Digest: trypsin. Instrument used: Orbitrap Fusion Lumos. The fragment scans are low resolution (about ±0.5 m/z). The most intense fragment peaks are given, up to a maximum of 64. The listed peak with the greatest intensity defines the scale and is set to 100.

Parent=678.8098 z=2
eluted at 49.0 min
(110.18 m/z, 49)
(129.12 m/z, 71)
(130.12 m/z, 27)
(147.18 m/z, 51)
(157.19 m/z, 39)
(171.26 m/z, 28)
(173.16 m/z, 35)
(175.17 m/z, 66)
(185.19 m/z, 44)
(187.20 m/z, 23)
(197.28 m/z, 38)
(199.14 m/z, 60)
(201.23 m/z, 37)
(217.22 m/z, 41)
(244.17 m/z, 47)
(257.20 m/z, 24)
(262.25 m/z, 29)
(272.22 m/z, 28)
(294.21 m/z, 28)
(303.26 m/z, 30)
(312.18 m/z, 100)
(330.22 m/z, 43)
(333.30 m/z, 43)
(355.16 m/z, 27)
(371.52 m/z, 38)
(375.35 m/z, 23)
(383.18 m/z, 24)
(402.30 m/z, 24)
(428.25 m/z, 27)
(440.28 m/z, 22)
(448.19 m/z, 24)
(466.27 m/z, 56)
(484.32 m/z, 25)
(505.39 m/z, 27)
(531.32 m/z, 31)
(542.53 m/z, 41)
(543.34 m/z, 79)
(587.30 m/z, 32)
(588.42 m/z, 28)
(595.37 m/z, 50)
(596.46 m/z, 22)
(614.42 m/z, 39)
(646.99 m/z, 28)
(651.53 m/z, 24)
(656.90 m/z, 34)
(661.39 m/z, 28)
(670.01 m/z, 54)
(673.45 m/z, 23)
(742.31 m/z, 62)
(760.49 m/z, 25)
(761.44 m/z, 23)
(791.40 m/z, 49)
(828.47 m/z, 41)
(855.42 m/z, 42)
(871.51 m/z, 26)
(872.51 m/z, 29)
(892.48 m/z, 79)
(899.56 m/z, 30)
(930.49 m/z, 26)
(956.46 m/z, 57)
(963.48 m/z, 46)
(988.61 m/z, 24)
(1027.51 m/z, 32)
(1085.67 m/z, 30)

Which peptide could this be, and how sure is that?
* ESLATLM(+15.99)M(+15.99)DASR - confident, 99%

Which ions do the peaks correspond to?
m/z 175.17: y1
m/z 262.25: y2
m/z 333.30: y3
m/z 448.19: y4
m/z 595.37: y5
m/z 742.31: y6
m/z 855.42: y7
m/z 428.25: y7^2
m/z 956.46: y8
m/z 1027.51: y9
m/z 614.42: y11^2
m/z 217.22: b2
m/z 330.22: b3
m/z 157.19: y1-18
m/z 505.39: y9-18^2
m/z 199.14: b2-18
m/z 312.18: b3-18
m/z 383.18: b4-18
m/z 484.32: b5-18
m/z 670.01: p-18^2
m/z 596.46: y5+i

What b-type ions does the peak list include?
b2 and b3.